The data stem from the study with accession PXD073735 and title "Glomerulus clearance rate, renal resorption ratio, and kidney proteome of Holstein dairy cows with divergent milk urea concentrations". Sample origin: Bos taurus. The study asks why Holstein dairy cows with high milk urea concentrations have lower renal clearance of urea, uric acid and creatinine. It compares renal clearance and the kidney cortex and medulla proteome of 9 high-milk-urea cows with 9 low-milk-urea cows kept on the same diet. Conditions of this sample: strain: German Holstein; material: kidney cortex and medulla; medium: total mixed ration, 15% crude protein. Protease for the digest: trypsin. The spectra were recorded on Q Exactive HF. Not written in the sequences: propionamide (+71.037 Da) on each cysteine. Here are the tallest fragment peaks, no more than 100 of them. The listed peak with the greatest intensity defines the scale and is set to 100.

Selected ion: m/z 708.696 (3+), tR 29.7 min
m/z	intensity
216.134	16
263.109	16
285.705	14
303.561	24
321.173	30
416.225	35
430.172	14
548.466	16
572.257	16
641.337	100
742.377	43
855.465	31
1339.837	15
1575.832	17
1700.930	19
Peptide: SKPAETPSAQNGTLTPQPSGR (fairly high, 90%)
Theoretical neutral mass: 2123.0607 Da
Share of listed intensity explained: 63%
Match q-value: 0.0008
What each peak is: {"216.134": "b2", "321.173": "y6++", "416.225": "y4", "641.337": "y6", "742.377": "y7", "855.465": "y8"}